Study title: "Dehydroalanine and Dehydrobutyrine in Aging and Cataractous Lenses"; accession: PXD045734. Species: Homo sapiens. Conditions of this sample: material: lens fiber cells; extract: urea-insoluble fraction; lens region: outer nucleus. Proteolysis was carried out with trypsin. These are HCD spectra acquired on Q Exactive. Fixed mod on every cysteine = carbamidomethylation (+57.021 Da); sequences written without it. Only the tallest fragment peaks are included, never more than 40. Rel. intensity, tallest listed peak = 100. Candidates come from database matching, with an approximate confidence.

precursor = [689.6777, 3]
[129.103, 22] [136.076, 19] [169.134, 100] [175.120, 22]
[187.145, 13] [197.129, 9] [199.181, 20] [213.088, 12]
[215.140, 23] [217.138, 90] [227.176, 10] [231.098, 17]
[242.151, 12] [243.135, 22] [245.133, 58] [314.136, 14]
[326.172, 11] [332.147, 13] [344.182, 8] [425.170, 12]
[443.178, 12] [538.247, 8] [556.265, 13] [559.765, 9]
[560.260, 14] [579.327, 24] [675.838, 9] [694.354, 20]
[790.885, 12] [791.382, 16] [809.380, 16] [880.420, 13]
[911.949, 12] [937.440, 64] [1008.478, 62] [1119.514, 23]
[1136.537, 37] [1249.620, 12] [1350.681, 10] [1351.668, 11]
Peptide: LMLQ(+0.98)TETIQAGADDFKER
Chance of being right: 0.90
Formula: C88H143N23O32S
Precursor error: +5.9 ppm
Intensity explained: 75%
Protein: Phakinin (BFSP2, Q13515)
Measured neutral mass: 2066.011 Da
Ion assignments:
y1 175.120
internal TI-CO 187.145
internal TI-H2O 197.129
internal Q(+0.98)T-H2O 213.088
internal TI 215.140
a2 217.138
internal Q(+0.98)T 231.098
internal IQ 242.151
internal LQ(+0.98) 243.135
b2 245.133
internal TET-H2O 314.136
internal LQ(+0.98)T-H2O 326.172
internal TET 332.147
internal LQ(+0.98)T 344.182
y10-H2O 2+ 559.765
y10-NH3 2+ 560.260
y4 579.327
y12 2+ 675.838
y5 694.354
y14 2+ 790.885
y14 2+ iso1 791.382
y6 809.380
y7 880.420
y16 2+ 911.949
y8 937.440
y9 1008.478
y10-NH3 1119.514
y10 1136.537
y11 1249.620
y12 1350.681